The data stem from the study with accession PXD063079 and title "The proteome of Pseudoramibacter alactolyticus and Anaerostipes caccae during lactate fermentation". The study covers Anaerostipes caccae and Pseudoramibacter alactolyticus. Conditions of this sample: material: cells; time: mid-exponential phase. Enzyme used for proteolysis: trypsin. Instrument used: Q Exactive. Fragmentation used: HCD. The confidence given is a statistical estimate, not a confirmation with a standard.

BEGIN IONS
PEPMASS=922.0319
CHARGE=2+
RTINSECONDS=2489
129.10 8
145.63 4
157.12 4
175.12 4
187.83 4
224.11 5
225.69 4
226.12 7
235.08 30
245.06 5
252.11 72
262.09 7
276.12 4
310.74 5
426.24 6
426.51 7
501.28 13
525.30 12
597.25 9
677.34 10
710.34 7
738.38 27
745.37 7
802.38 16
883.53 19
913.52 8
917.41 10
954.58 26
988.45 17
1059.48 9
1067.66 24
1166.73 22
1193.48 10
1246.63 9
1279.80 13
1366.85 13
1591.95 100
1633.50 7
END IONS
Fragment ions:
175.12	y1
224.11	a2
226.12	internal PQ
235.08	b2-NH3
252.11	b2
426.24	internal PQSL
525.30	internal PQSLV
677.34	b6
883.53	y9
913.52	precursor-NH3^2
954.58	y10
1067.66	y11
1166.73	y12
1279.80	y13
1366.85	y14
1591.95	y16
ID: NHPQSLVIAGGIGITPIR - probable
Monoisotopic mass: 1842.0476 Da; Precursor mass error: +0.9 ppm; Intensity explained: 66%; Backbone bonds with an ion: 8 of 17; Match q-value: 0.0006; Organism: Pseudoramibacter alactolyticus; Neutral mass: 1842.049 Da